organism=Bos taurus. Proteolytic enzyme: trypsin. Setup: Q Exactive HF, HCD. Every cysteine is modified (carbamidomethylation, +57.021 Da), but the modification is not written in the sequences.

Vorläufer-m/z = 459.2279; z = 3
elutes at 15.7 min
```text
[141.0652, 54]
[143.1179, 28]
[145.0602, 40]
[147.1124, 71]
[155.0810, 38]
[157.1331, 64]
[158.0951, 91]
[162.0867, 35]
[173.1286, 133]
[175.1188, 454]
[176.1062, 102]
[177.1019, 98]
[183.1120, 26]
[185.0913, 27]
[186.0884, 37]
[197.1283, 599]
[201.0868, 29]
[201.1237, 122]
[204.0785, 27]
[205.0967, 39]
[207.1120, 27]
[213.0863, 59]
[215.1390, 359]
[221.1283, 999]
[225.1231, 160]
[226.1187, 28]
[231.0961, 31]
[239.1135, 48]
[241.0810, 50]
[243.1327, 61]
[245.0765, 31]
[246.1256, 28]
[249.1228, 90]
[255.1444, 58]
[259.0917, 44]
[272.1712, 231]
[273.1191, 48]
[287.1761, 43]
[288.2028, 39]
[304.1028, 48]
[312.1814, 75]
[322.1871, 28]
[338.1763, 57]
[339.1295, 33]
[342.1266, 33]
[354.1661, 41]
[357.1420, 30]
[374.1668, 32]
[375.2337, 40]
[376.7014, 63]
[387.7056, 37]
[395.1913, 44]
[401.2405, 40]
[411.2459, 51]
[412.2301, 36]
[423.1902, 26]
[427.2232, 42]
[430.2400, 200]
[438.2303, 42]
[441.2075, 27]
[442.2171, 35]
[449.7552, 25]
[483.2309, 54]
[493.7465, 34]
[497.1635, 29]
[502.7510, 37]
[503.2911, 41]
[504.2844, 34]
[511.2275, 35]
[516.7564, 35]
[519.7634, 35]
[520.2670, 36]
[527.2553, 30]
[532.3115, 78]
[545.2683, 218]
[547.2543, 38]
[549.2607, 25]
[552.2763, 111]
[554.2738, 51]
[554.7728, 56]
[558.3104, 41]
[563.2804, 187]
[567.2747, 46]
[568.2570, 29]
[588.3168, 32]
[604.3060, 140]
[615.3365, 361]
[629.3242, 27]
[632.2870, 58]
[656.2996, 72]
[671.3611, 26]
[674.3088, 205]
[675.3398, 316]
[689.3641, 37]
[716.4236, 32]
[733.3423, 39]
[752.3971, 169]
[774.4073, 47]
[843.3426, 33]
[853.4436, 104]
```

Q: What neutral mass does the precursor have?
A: Applying (m/z − 1.00728) × 3 yields 1374.662 Da.

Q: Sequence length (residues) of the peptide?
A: Peptide length = 12 residues.

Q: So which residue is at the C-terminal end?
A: Lysine, symbol K.

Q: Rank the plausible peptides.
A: ELEETVAGERDK
Chance of being right: 99%

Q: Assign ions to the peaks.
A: [(147.11, "y1"), (215.14, "a2"), (225.12, "b2-H2O"), (243.13, "b2"), (338.18, "y6++"), (354.17, "b3-H2O"), (387.71, "y7++"), (438.23, "y8++"), (493.75, "y9-H2O++"), (502.75, "y9++"), (549.26, "b10-NH3++"), (567.27, "y10++"), (604.31, "y5"), (675.34, "y6"), (774.41, "y7")]

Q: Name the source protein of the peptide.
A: Lamin-B2 (LMNB2, F1MJI7), residues 341 to 352.